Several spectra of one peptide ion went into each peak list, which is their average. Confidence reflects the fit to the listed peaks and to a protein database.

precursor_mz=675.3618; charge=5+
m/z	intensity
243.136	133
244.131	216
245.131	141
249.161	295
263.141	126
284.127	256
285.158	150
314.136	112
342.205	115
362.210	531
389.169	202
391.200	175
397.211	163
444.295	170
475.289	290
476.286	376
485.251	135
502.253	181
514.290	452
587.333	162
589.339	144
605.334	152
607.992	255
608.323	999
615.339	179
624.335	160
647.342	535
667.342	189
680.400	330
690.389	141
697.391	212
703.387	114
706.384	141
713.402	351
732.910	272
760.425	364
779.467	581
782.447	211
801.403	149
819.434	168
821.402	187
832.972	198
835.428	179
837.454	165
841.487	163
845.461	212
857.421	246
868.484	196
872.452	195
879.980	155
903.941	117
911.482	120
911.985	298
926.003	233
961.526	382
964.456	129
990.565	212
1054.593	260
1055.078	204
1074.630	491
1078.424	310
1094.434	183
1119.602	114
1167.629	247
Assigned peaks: 444.295 y4+, 713.402 y7+, 841.487 y8+, 697.391 y12++, 732.910 y13++, 782.447 y14++, 832.972 y15++, 868.484 y16++, 926.003 y17++, 961.526 y18++, 1054.593 y20++, 703.387 y20+++, 1167.629 y22++, 389.169 b4+, 502.253 b5+, 615.339 b6+, 476.286 y9-H2O++, 314.136 internal PES, 342.205 internal DIL, 1055.078 y20++ isotope
ID: SSVDILVPDLPESVADATVATWHKKPGDAVVR, high
Molecular formula: C150H242N40O48
Share of listed intensity explained: 29%
Cleavages seen: 15 of 31
Species: Escherichia coli
Stretches of unproven order: S1-D4, V7-L10, P11-E12, S13-V14, T21-K24, P26-D28, A29-R32

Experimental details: The sample was sourced from Escherichia coli. Fragmentation type: HCD.